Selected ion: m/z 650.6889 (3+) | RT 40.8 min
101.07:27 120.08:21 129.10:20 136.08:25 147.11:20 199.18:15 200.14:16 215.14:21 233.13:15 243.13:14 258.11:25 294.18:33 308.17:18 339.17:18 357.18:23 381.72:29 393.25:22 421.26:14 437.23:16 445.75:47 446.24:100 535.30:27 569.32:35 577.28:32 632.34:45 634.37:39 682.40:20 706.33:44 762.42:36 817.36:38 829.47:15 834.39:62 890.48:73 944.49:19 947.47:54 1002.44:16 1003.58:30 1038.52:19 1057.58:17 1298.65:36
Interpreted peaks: {"101.07": "imm(Q)", "129.10": "y1-H2O", "147.11": "y1", "258.11": "internal QE", "308.17": "b3", "381.72": "b7 2+", "421.26": "b4", "437.23": "b8-NH3 2+", "445.75": "b8 2+", "446.24": "y4", "535.30": "b5", "577.28": "y5", "634.37": "b6", "706.33": "y6", "762.42": "b7", "817.36": "y7-NH3", "834.39": "y7", "890.48": "b8", "947.47": "y8"}
Call: VAHINVQQLLQEMPAMK, fairly high, 90%
Chemical formula: C85H144N24O24S2 | Theoretical neutral mass: 1949.0227 Da | Error: +11.4 ppm | Share of listed intensity explained: 60% | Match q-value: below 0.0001 | From protein: Outer membrane chaperone Skp (OmpH) (Celly_1948, F0RD69) | Protein's organism: Cellulophaga lytica | Observed mass: 1949.045 Da
Probable second peptide in the scan: ELLDFLGLSHR, charge 2, m/z 650.36; its peaks: b2 243.13, y5 569.32, y6 682.40, y7 829.47, y8 944.49, y9 1057.58

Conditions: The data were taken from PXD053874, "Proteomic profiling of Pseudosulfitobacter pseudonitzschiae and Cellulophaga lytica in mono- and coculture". Organisms in this study: Cellulophaga lytica and Pseudosulfitobacter pseudonitzschiae. The sample: material: cells from agar colonies; medium: RMAR agar (1.2% agar). Peptides were generated by digestion with trypsin. For these measurements the instrument was Orbitrap Exploris 480 and fragmentation was done by HCD.